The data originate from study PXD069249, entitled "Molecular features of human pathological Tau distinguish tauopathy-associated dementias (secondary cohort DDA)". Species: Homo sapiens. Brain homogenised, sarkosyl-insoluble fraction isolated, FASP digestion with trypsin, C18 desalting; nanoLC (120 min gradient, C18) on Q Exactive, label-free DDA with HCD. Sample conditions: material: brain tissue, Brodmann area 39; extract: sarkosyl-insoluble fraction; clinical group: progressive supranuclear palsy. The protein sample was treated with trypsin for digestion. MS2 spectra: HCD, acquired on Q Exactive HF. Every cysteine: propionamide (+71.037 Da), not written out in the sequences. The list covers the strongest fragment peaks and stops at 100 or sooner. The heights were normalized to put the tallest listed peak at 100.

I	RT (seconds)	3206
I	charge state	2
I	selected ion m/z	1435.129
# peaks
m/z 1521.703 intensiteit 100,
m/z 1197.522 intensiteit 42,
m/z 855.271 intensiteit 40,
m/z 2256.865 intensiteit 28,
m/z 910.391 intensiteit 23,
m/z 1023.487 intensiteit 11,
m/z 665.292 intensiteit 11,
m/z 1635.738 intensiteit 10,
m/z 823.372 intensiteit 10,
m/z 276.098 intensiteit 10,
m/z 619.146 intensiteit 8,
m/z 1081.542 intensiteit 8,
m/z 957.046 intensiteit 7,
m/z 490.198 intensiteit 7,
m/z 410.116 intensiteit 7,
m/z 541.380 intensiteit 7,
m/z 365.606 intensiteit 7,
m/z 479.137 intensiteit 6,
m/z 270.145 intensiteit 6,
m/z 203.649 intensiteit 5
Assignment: TCVDVNECDLNPNICLSGTCENTK, probability 90%
Molecular formula: C114H189N33O45S4
Calculated monoisotopic mass: 2868.2398 Da
Bond coverage: 9 of 23
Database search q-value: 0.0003
Protein: Fibrillin-1 (FBN1, P35555)
Position in protein: 1277-1300
Species: Homo sapiens
Order not fixed by the main ion series: T1-C2, V3-D4, V5-L10, P12-I14, G18-T19, C20-K24
What each peak is: 276.098 is b2 | 490.198 is b4 | 665.292 is y5 | 823.372 is y7 | 910.391 is y8 | 1023.487 is y9 | 1197.522 is y10 | 1521.703 is y13 | 1635.738 is y14